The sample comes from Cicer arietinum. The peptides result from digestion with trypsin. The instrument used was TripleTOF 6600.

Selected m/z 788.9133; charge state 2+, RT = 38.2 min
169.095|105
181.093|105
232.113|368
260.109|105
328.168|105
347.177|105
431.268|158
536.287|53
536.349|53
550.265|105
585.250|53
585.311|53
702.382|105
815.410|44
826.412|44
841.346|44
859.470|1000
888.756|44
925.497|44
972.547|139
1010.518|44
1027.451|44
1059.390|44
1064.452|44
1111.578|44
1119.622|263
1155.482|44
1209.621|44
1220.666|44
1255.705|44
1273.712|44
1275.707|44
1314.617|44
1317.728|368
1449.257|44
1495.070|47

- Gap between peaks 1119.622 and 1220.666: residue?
  A difference of 101.044 is observed; it matches threonine (T), residue mass 101.048.

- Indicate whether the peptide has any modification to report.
  Yes. The peptide carries the following: carbamidomethylation on C1.

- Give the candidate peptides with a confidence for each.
  1. C[+57.0215]VPTFLPPELFTR [very strong]

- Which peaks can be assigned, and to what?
  a2 = 232.113, b2 = 260.109, b7 = 815.410, y7 = 859.470, y8 = 972.547, y9 = 1119.622, y10 = 1220.666, y11 = 1317.728

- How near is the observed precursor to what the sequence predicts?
  Against the calculated m/z of 788.9132, the error is +0.1 ppm.

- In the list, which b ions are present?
  b2 and b7.

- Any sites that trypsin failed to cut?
  None.